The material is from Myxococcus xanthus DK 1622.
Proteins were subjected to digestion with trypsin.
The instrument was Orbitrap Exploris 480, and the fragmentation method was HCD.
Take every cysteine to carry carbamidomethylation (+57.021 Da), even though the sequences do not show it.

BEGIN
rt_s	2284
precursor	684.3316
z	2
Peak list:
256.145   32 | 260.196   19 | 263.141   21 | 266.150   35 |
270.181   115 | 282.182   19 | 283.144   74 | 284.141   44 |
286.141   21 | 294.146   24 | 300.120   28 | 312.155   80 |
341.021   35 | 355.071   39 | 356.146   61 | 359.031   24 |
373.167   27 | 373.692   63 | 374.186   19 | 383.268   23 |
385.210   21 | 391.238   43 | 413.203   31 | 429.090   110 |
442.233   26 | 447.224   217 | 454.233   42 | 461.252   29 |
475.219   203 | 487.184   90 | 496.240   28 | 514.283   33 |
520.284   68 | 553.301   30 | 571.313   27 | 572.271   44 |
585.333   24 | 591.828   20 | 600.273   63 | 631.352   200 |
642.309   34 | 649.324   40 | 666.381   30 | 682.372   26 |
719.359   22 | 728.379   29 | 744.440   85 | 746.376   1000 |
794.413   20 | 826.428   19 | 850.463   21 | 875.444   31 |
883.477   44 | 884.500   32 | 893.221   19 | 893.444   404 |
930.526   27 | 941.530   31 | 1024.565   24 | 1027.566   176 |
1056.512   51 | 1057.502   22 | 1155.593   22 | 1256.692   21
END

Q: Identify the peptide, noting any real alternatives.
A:
  (pyro)-QSLYFPEEMLK (0.99)

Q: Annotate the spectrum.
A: 260.196 y(2); 294.146 b(3)-H2O; 312.155 b(3); 356.146 int(PEE); 373.692 y(6)²⁺; 391.238 y(3); 447.224 y(7)²⁺; 475.219 b(4); 487.184 int(PEEM); 520.284 y(4); 600.273 int(PEEML); 649.324 y(5); 746.376 y(6); 893.444 y(7); 1056.512 y(8)
Likely interfering peptide: VVALPSDLTQPWLGLSQAR (3+), giving 270.181 b(3); 383.268 b(4); 631.352 y(6); 744.440 y(7); 1024.565 b(10); 1027.566 y(9)